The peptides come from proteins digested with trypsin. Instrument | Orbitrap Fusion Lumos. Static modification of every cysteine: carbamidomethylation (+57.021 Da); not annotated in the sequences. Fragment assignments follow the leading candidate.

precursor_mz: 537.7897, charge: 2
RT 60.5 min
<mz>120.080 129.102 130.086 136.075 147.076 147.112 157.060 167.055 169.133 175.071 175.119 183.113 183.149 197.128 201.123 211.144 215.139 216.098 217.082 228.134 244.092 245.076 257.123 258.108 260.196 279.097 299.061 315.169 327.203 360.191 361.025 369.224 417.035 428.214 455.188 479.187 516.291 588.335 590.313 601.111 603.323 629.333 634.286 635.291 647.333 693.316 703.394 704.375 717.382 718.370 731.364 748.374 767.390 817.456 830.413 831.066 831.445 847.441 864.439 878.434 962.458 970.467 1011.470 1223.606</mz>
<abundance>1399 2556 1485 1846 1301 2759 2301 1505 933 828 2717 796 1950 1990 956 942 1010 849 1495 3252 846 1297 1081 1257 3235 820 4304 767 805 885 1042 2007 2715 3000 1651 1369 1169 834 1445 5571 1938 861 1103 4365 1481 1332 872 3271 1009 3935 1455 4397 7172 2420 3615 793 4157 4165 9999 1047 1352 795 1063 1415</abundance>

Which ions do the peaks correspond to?
175.119 [y1], 228.134 [b2], 327.203 [b3], 635.291 [y5], 748.374 [y6], 830.413 [y7-NH3], 847.441 [y7]

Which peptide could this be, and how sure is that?
LNVLSNVCR [0.95]

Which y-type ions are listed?
y1, y5, y6 and y7.

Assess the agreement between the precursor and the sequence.
By calculation the m/z is 537.7899, which means an error of -0.3 ppm.

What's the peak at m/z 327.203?
The ion at m/z 327.203 is b3, corresponding to the first 3 residues (LNV), charge 1+.